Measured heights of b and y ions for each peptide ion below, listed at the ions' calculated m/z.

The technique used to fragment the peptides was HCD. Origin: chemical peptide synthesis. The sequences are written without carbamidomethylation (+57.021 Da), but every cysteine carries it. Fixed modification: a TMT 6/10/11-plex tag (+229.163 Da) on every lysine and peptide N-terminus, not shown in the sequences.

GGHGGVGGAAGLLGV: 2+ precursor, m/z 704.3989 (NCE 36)
175.1077 20 [y2],
288.1918 20 [y3],
376.2061 50 [b7++],
404.7168 320 [b8++],
440.2354 430 [b9++],
475.7539 390 [b10++],
481.2720 40 [b3],
504.2646 999 [b11++],
538.2935 20 [b4],
560.8067 80 [b12++],
561.3067 40 [y14++],
595.3150 30 [b5],
694.3834 30 [b6],
751.4048 10 [b7],
808.4263 20 [b8],
879.4634 30 [b9],
950.5005 20 [b10],
1007.5220 50 [b11],
1120.6061 20 [b12]

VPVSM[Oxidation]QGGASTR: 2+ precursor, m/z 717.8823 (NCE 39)
175.1190 110 [y1],
276.1666 20 [y2],
329.2386 999 [b1],
363.1987 10 [y3],
426.2914 20 [b2],
491.2572 20 [y5],
525.3598 60 [b3],
548.2787 40 [y6],
553.7666 30 [y11++],
612.3918 40 [b4],
676.3373 50 [y7],
910.4047 20 [y9],
1106.5259 100 [y11]

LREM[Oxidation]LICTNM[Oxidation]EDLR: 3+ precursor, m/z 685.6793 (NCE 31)
175.1190 100 [y1],
288.2030 999 [y2],
314.7026 20 [b3++],
388.2203 20 [b4++],
403.2299 40 [y3],
444.7624 20 [b5++],
501.3044 60 [b6++],
527.7183 10 [y8++],
532.2725 20 [y4],
581.3197 30 [b7++],
628.3979 50 [b3],
631.8436 50 [b8++],
688.8650 50 [b9++],
762.3827 30 [b10++],
793.3509 30 [y6],
826.9040 20 [b11++],
884.4175 340 [b12++],
888.5175 10 [b5],
894.3986 40 [y7],
940.9595 20 [b13++],
1001.6015 20 [b6],
1054.4292 70 [y8],
1167.5133 10 [y9]

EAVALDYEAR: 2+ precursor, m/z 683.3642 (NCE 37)
175.1190 340 [y1],
246.1561 609 [y2],
359.2128 320 [b1],
375.1987 40 [y3],
430.2499 350 [b2],
529.3184 410 [b3],
538.2620 799 [y4],
600.3555 509 [b4],
653.2889 70 [y5],
713.4395 180 [b5],
766.3730 50 [y6],
828.4664 999 [b6],
837.4101 190 [y7],
936.4785 130 [y8],
991.5298 150 [b7],
1007.5156 310 [y9],
1120.5724 170 [b8],
1191.6095 80 [b9]

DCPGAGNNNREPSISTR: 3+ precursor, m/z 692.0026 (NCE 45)
175.1190 809 [y1],
276.1666 120 [y2],
330.6874 30 [y6++],
345.1971 669 [b1],
363.1987 220 [y3],
476.2827 80 [y4],
505.2278 819 [b2],
530.2807 30 [y9++],
563.3148 160 [y5],
602.2806 80 [b3],
644.3237 30 [y11++],
659.3020 529 [b4],
660.3675 999 [y6],
672.8344 20 [y12++],
707.8202 70 [b11++],
730.3391 310 [b5],
736.8636 30 [y14++],
756.3466 40 [b12++],
785.3900 140 [y15++],
787.3606 210 [b6],
789.4101 200 [y7],
799.8626 110 [b13++],
856.4046 80 [b14++],
865.4054 190 [y16++],
901.4035 130 [b7],
950.4445 40 [b16++],
1015.4465 60 [b8],
1129.4894 50 [b9]

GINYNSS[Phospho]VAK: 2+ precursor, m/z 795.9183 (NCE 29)
287.1917 320 [b1],
376.2757 999 [y1],
400.2757 529 [b2],
447.3128 529 [y2],
514.3187 569 [b3],
546.3813 599 [y3],
677.3820 310 [b4],
713.3796 90 [y4],
791.4249 569 [b5],
878.4570 230 [b6],
1077.5179 100 [y7],
1215.5608 120 [b9]

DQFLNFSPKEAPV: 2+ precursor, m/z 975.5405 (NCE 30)
215.1390 40 [y2],
345.1971 160 [b1],
473.2557 80 [b2],
620.3242 110 [b3],
733.4082 120 [b4],
768.4348 120 [b9++],
832.9561 549 [b10++],
847.4511 100 [b5],
868.4746 999 [b11++],
869.5294 190 [y6],
917.0010 50 [b12++],
956.5614 120 [y7],
994.5195 100 [b6],
1081.5516 110 [b7],
1103.6299 50 [y8],
1217.6727 80 [y9],
1330.7568 40 [y10],
1477.8252 20 [y11],
1605.8838 20 [y12]

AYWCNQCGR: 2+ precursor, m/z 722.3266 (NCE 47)
175.1190 350 [y1],
232.1404 180 [y2],
301.2073 999 [b1],
392.1711 110 [y3],
464.2707 799 [b2],
520.2296 70 [y4],
634.2726 70 [y5],
650.3500 210 [b3],
794.3032 80 [y6],
810.3806 70 [b4],
924.4235 40 [b5],
980.3825 30 [y7]

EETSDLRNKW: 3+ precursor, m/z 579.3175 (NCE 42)
205.0972 20 [y1],
359.2128 190 [b1],
416.7532 30 [y4++],
473.2952 999 [y5++],
488.2554 200 [b2],
530.7772 30 [b7++],
562.3550 130 [y2],
587.7987 20 [b8++],
589.3031 130 [b3],
624.8485 40 [y8++],
676.3979 200 [y3],
689.3698 60 [y9++],
791.3621 929 [b5],
904.4461 50 [b6],
945.5831 20 [y5],
1174.5901 20 [b8],
1377.7324 10 [y9]